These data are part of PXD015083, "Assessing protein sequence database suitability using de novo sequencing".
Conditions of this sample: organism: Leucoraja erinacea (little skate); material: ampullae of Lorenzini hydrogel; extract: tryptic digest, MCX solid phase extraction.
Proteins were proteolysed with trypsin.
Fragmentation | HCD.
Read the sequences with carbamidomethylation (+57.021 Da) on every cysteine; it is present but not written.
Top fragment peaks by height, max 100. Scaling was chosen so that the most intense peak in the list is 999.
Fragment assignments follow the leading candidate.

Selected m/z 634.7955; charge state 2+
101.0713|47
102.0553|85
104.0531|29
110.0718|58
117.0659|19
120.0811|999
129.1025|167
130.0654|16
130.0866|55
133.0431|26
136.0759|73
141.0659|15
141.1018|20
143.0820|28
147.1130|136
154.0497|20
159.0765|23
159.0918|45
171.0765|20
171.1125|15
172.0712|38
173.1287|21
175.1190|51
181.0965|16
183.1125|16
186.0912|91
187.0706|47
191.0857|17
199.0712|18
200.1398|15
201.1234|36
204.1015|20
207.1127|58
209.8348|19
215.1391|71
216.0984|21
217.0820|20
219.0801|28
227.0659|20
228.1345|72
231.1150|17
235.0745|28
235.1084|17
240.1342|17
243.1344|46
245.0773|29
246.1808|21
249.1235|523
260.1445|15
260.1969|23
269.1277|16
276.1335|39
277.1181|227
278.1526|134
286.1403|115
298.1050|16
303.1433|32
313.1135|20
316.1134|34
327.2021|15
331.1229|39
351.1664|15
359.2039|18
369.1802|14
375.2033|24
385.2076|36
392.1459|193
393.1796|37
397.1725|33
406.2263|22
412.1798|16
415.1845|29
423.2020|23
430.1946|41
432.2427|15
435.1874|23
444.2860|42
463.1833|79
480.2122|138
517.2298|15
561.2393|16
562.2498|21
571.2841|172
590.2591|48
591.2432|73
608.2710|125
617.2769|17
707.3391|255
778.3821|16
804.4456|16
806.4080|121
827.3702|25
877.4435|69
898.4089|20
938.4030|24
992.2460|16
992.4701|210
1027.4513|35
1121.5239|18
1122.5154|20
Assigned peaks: no ion series assigned
Best match: no peptide assigned
Measured neutral mass: 1267.576 Da